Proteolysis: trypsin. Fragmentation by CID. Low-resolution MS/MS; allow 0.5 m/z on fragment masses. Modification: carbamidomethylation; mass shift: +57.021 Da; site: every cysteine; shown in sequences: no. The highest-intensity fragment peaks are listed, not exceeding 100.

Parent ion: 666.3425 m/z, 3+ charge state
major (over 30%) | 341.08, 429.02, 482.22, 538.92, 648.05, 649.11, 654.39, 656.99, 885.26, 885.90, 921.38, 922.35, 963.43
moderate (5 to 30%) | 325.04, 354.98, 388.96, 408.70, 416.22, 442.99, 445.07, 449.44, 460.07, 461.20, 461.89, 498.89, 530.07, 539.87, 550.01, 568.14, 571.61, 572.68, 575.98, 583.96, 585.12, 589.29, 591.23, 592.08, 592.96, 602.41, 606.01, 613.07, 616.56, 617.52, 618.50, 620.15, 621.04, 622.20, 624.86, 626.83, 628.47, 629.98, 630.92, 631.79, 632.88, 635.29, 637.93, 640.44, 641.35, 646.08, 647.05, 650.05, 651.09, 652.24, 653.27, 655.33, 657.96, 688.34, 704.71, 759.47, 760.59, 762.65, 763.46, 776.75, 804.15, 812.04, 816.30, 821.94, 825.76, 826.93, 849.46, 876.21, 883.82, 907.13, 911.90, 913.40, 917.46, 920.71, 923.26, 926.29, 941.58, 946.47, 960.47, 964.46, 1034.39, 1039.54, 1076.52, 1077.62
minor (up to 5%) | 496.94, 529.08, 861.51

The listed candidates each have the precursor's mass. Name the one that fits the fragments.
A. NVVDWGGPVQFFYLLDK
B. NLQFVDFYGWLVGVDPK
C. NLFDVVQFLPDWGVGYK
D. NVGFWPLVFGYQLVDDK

Candidate C: NLFDVVQFLPDWGVGYK. The b and y ion matches total 4 for A, 5 for B, 15 for C and 5 for D.

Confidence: 99%
Marked peaks: {"y8++": 461.20, "b8++": 482.22, "b9++": 538.92, "b5+": 589.29, "y10++": 591.23, "b6+": 688.34, "y12++": 704.71, "y14++": 812.04, "b7+": 816.30, "y15++": 885.26, "y8+": 921.38, "y8+ 13C": 922.35, "b16++": 926.29, "b8+": 963.43, "b8+ 13C": 964.46, "y9+": 1034.39, "b9+": 1076.52, "b9+ 13C": 1077.62}